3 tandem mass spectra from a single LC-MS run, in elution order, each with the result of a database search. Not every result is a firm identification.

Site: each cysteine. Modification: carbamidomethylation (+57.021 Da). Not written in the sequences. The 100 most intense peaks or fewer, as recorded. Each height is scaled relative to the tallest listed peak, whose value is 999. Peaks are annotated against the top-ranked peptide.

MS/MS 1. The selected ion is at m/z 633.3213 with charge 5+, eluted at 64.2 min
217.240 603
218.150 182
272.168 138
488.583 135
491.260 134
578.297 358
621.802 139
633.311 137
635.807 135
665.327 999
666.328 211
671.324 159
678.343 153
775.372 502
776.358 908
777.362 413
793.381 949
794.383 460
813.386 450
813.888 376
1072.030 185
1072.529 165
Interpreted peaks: none
Leading candidate: not identified
Precursor neutral mass: 3161.570 Da

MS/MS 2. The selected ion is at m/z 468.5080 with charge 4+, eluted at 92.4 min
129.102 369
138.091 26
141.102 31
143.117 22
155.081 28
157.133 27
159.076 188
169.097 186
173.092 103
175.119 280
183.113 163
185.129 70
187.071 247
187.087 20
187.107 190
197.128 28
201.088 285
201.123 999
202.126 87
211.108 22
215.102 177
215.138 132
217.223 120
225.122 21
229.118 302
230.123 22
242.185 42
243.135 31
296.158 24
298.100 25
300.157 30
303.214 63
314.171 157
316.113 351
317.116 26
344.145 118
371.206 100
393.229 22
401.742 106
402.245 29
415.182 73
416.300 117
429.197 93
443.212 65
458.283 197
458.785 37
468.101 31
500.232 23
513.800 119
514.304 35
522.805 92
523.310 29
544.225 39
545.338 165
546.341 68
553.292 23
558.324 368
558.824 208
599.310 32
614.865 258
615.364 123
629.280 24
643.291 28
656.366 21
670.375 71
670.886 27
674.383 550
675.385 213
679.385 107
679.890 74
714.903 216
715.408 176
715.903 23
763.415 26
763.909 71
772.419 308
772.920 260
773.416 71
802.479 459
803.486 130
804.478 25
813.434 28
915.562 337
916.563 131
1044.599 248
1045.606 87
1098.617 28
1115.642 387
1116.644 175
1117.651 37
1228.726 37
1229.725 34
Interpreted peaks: none
Leading candidate: no peptide assigned
Precursor neutral mass: 1870.003 Da

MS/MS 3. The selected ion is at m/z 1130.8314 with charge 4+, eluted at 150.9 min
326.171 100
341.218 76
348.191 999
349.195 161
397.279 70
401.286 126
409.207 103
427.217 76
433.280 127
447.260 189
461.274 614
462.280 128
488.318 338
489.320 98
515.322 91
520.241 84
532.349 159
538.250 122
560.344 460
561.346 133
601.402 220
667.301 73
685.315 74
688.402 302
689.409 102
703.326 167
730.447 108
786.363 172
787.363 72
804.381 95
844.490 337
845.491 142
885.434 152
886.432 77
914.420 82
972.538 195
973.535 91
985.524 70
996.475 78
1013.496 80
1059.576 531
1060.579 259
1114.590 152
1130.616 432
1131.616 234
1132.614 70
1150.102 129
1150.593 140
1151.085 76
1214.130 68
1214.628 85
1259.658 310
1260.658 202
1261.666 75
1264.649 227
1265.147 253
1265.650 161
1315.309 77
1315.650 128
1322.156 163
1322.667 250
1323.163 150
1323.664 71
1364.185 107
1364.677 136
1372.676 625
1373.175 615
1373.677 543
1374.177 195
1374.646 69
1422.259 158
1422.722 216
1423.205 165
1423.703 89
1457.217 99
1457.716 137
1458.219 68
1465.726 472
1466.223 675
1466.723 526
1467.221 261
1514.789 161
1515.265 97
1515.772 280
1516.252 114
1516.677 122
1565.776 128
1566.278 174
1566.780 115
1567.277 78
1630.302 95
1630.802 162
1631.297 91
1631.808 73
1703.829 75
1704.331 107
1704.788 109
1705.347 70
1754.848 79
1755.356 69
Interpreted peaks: none
Leading candidate: not identified
Precursor neutral mass: 4519.296 Da

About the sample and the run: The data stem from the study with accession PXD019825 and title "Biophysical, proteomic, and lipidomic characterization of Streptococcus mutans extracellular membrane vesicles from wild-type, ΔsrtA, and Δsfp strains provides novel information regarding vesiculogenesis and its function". The material is from Streptococcus mutans serotype C. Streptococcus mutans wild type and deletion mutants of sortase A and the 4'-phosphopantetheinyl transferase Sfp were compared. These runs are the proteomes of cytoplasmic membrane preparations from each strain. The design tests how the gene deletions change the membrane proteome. Conditions of this sample: material: cytoplasmic membrane; medium: Terleckyj defined medium; genotype: sfp deletion. The peptides result from digestion with trypsin. Acquisition instrument: Q Exactive HF.